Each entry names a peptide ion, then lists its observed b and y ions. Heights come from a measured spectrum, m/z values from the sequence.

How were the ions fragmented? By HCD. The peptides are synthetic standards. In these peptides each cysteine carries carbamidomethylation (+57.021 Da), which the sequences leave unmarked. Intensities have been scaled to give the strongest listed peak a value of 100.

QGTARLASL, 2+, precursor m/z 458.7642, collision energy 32
[788.462, 62] y8+;
[785.426, 9] b8+;
[731.441, 62] y7+;
[698.394, 14] b7+;
[630.393, 37] y6+;
[627.357, 5] b6+;
[559.356, 18] y5+;
[514.273, 5] b5+;
[393.217, 97] b8++;
[349.701, 3] b7++;
[290.171, 3] y3+;
[287.135, 2] b3+;
[219.134, 100] y2+;
[186.087, 10] b2+;
[132.102, 83] y1+

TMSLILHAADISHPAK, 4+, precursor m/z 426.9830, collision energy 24
[1046.538, 5] y10+;
[909.479, 19] y9+;
[838.442, 14] y8+;
[767.405, 10] y7+;
[736.915, 19] y14++;
[693.399, 15] y13++;
[652.378, 8] y6+;
[636.857, 100] y12++;
[580.315, 46] y11++;
[539.294, 17] y5+;
[535.292, 4] y15+++;
[527.273, 3] b10++;
[523.773, 68] y10++;
[491.612, 52] y14+++;
[462.602, 12] y13+++;
[455.243, 9] y9++;
[452.262, 6] y4+;
[434.241, 3] b8++;
[424.907, 13] y12+++;
[419.725, 4] y8++;
[387.212, 7] y11+++;
[384.206, 2] y7++;
[349.517, 6] y10+++;
[326.692, 8] y6++;
[320.127, 3] b3+;
[315.203, 37] y3+;
[270.150, 4] y5++;
[233.095, 24] b2+;
[226.634, 3] y4++;
[218.150, 3] y2+;
[147.113, 6] y1+

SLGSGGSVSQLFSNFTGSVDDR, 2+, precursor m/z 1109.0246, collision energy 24
[1927.903, 7] b20+;
[1872.872, 6] y18+;
[1671.797, 11] y15+;
[1572.729, 62] y14+;
[1485.697, 20] y13+;
[1468.707, 15] b15+;
[1357.638, 44] y12+;
[1244.554, 100] y11+;
[1120.563, 8] b12+;
[1097.486, 80] y10+;
[1010.454, 35] y9+;
[1008.966, 33] y20++;
[980.456, 8] y19++;
[973.495, 15] b11+;
[936.940, 8] y18++;
[908.429, 6] y17++;
[896.411, 31] y8+;
[860.411, 13] b10+;
[749.342, 44] y7+;
[732.352, 6] b9+;
[648.295, 36] y6+;
[645.320, 10] b8+;
[591.273, 19] y5+;
[504.241, 18] y4+;
[405.173, 29] y3+;
[345.177, 5] b4+;
[290.146, 24] y2+;
[175.119, 15] y1+

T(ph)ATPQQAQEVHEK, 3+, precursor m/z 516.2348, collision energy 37
[1096.538, 5] y9+;
[968.480, 13] y8+;
[840.421, 43] y7+;
[769.384, 47] y6+;
[647.823, 4] y11++;
[641.325, 77] y5+;
[597.299, 17] y10++;
[512.283, 55] y4+;
[420.714, 4] y7++;
[413.214, 100] y3+;
[385.196, 4] y6++;
[276.155, 26] y2+;
[256.645, 7] y4++;
[253.058, 6] b2+;
[207.111, 6] y3++;
[147.113, 17] y1+

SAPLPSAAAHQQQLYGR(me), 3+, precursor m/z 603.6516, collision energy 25
[1043.538, 1] y8+;
[825.939, 14] y15++;
[778.421, 1] y6+;
[777.413, 6] y14++;
[720.871, 100] y13++;
[672.344, 4] y12++;
[628.828, 2] y11++;
[593.310, 1] y10++;
[369.213, 2] b4+;
[256.129, 6] b3+;
[159.076, 2] b2+